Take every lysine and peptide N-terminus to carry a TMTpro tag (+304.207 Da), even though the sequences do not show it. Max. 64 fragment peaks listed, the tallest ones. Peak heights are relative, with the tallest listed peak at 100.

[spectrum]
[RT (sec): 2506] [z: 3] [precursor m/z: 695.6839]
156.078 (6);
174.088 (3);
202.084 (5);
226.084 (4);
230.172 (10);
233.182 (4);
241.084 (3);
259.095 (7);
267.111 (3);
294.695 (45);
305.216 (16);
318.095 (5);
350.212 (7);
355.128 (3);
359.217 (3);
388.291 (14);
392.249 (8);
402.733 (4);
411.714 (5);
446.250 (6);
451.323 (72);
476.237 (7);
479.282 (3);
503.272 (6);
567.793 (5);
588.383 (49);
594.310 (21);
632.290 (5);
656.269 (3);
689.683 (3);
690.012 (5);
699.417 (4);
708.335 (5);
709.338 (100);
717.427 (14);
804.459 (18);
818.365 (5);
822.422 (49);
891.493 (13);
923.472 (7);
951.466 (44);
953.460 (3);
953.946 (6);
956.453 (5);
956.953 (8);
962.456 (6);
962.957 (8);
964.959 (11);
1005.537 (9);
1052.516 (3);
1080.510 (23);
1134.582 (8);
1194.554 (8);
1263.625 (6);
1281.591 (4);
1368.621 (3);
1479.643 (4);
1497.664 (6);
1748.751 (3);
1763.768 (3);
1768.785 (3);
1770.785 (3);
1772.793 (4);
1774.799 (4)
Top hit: SSDDLEENSSEHK
Match confidence: confident, 99%
Mods: only the fixed ones; Formula: C73[13C]14H139N19[15N]4O35; Calculated monoisotopic mass: 2084.0155 Da; Bonds covered: 12 of 12; Organism: Mus musculus; Precursor neutral mass: 2084.030 Da; Stretches of unproven order: none
Assigned peaks:
* 451.323 = y1
* 588.383 = y2
* 294.695 = y2^2
* 717.427 = y3
* 359.217 = y3^2
* 804.459 = y4
* 402.733 = y4^2
* 891.493 = y5
* 446.250 = y5^2
* 1005.537 = y6
* 503.272 = y6^2
* 1134.582 = y7
* 567.793 = y7^2
* 1263.625 = y8
* 392.249 = b1
* 479.282 = b2
* 594.310 = b3
* 709.338 = b4
* 822.422 = b5
* 951.466 = b6
* 1080.510 = b7
* 1194.554 = b8
* 1281.591 = b9
* 1368.621 = b10
* 1497.664 = b11
* 699.417 = y3-H2O
* 350.212 = y3-H2O^2
* 1479.643 = b11-H2O
* 923.472 = a6
* 1052.516 = a7
* 689.683 = precursor-H2O^3
* 690.012 = precursor-NH3^3
* 174.088 = internal-NS-CO
* 202.084 = internal-NS
* 241.084 = internal-EE-H2O
* 259.095 = internal-EE
* 267.111 = internal-EH
* 318.095 = internal-SDD
* 305.216 = whole tag

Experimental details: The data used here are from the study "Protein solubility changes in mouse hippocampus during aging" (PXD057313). The material is from Mus musculus. Sample details: run type: fraction series; material: hippocampus; fraction: 11. The protein sample was treated with trypsin for digestion. Acquisition: HCD on Orbitrap Exploris 480.